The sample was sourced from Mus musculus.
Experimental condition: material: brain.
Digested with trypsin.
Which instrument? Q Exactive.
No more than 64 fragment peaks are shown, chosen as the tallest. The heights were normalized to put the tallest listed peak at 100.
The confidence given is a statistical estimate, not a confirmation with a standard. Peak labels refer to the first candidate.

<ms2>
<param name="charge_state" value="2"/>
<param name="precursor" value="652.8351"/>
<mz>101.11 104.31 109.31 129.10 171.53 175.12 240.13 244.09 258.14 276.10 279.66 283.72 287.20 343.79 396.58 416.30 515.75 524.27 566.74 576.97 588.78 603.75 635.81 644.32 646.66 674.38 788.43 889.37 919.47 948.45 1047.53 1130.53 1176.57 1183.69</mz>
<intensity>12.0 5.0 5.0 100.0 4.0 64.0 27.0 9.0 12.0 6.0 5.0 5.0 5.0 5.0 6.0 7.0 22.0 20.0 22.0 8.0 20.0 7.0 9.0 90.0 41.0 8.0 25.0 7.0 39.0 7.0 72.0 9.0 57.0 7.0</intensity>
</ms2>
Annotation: {"175.12": "y1", "416.30": "y3", "674.38": "y5", "788.43": "y6", "919.47": "y7", "1047.53": "y8", "524.27": "y8++", "1176.57": "y9", "588.78": "y9++", "258.14": "b2", "889.37": "b7", "515.75": "y8-NH3++", "240.13": "b2-H2O", "101.11": "a1", "644.32": "precursor-NH3++", "244.09": "internal-NE"}
Best match: KEQMNEELKR (confidence 99%)
Mods: none; Backbone bonds with an ion: 7 of 9; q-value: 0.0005; Protein match: Potassium voltage-gated channel subfamily B member 1 (Kcnb1, Q03717); Residues: 141-150; Measured neutral mass: 1303.656 Da